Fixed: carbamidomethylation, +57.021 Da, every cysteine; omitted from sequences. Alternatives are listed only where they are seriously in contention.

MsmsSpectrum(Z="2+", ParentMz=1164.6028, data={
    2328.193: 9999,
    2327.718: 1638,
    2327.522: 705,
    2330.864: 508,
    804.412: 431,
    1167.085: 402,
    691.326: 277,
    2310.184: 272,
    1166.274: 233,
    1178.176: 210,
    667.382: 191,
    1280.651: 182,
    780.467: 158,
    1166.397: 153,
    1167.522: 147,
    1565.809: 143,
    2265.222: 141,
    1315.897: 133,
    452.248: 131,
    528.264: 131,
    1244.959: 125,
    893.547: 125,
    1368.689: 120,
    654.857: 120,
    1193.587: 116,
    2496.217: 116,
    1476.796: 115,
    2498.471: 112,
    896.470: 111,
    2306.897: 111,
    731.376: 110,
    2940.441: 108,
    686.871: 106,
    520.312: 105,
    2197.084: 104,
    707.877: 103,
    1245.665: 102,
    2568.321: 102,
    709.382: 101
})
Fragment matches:
y4 520.31
y5 +F 667.38
y6 +L 780.47
y7 +I 893.55
b5 528.26
b6 +Y 691.33
b7 +I 804.41
parent 2328.19
Leading candidate: TPTVEYICTQQNILFM[Oxidation]LLK 0.90
Mods: oxidation on M16 | Chemical formula: C105H170N24O31S2 | Organism: Mus musculus | Neutral mass: 2327.191 Da | Residues the ladder does not order: T1-E5, C8-N12, M16-K19

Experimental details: The sample under study is from Mus musculus. Experimental condition: treatment: proximity-dependent biotinylation of Lima1 interactors; extract: anti-biotin antibody enrichment of biotinylated peptides. Digested with trypsin. Instrument for these spectra: timsTOF Pro. Fragment peaks have been charge-reduced to 1+ wherever their charge could be determined.